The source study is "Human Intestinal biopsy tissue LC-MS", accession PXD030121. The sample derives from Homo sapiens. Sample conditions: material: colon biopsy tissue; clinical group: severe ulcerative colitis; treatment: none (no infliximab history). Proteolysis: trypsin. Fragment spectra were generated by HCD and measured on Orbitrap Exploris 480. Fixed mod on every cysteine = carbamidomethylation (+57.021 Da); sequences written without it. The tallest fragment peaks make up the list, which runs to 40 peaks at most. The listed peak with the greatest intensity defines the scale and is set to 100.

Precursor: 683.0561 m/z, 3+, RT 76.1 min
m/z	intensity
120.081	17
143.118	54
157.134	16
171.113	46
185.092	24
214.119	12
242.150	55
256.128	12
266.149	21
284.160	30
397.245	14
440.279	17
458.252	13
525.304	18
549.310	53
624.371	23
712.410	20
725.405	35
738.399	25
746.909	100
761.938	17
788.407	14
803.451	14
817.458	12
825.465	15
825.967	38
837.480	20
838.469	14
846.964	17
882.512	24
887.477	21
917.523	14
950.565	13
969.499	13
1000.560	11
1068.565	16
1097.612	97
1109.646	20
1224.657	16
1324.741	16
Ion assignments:
  788.41 y6+
  887.48 y7+
  1000.56 y8+
  1097.61 y9+
  549.31 y9++
  1324.74 y11+
  712.41 y12++
  761.94 y13++
  825.97 y14++
  882.51 y15++
  185.09 b2+
  284.16 b3+
  397.25 b4+
  525.30 b5+
  624.37 b6+
  837.48 b8+
  950.57 b9+
  817.46 y14-NH3++
  266.15 b3-H2O+
  214.12 int(VN)
  242.15 int(LQ)
Proposed sequence: PSVLQVVNLPIVERPVCK (fairly high, 85%) or something unlisted (very low, 15%)
Molecular formula: C92H159N25O25S
Error: -9.5 ppm
Explained intensity: 54%
Bond coverage: 11 of 17
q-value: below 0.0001
Neutral mass: 2046.146 Da
Termini: one end was not made by the enzyme
Residues whose order the peaks leave open: P1-S2, E13-K18